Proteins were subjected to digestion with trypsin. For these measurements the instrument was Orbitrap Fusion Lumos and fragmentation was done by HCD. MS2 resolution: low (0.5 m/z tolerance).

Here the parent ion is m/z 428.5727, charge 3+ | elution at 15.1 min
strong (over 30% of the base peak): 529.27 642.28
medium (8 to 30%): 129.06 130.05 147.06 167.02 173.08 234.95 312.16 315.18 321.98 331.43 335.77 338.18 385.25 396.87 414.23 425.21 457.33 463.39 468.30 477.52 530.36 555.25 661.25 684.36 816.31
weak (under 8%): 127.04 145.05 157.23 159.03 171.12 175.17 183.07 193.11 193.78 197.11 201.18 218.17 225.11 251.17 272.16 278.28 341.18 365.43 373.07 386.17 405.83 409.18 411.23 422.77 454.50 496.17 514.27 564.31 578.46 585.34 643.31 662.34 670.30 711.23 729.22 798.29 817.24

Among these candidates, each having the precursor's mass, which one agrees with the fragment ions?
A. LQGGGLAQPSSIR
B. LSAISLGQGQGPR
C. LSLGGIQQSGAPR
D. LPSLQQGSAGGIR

B, which is LSAISLGQGQGPR. Series b and y, matched ions: 3 for A, 9 for B, 5 for C and 7 for D.

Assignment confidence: 95%
Assigned peaks: 173.08 is a2, 175.17 is y1, 183.07 is b2-H2O, 201.18 is b2, 312.16 is y3-NH3, 321.98 is y6++ or b7++, 385.25 is b4, 414.23 is b9++, 457.33 is y4, 514.27 is y5, 555.25 is b12++, 585.34 is b6, 642.28 is y6 or b7